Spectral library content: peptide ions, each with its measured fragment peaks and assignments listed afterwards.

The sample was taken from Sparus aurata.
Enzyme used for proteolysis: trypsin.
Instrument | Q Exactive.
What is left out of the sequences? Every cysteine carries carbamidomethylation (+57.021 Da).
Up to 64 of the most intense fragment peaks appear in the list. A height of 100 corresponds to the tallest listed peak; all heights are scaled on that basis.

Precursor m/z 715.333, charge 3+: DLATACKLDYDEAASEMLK
> 155.081: 5.4%
> 157.097: 5.1%
> 159.112: 8.1%
> 171.112: 5.7%
> 173.092: 7.9%
> 173.128: 8.7%
> 175.118: 7.8%
> 183.112: 6.7%
> 184.108: 10.5%
> 185.092: 7.3%
> 195.076: 4.5%
> 201.123: 100.0% [a2]
> 202.118: 4.2%
> 212.102: 12.1% [internal AAS-18]
> 214.118: 4.5%
> 215.139: 5.3%
> 229.118: 46.1% [b2]
> 230.112: 7.1% [internal AAS]
> 260.196: 10.2% [y2]
> 270.108: 4.5%
> 289.132: 10.2%
> 295.140: 4.8%
> 296.123: 5.9%
> 300.155: 14.9% [b3]
> 313.150: 5.5%
> 361.243: 10.2%
> 385.206: 5.7%
> 391.236: 7.5% [y3]
> 520.278: 4.5% [y4]
> 550.818: 20.2%
> 574.300: 6.3%
> 607.310: 11.0% [y5]
> 678.346: 15.4% [y6]
> 709.040: 14.9%
> 709.376: 30.0%
> 721.895: 12.3%
> 722.396: 12.5%
> 733.407: 14.6%
> 749.386: 13.6% [y7]
> 760.363: 5.4% [b7]
> 771.430: 26.8%
> 828.941: 9.6%
> 836.878: 5.4% [y14^2]
> 855.436: 7.2% [b8-18]
> 857.452: 60.5%
> 862.449: 25.4%
> 872.395: 4.2% [y15^2]
> 873.452: 9.8% [b8]
> 878.425: 9.6% [y8]
> 906.986: 18.5%
> 922.921: 6.2% [y16^2]
> 944.527: 8.6%
> 957.511: 27.0%
> 958.011: 35.3%
> 958.928: 5.2%
> 961.517: 8.2%
> 986.533: 17.9%
> 993.452: 10.1% [y9]
> 1008.539: 5.6%
> 1048.548: 17.9%
> 1156.517: 7.2% [y10]
> 1168.641: 5.3%
> 1271.543: 11.3% [y11]
> 1384.625: 8.8% [y12]
How sure: 0.99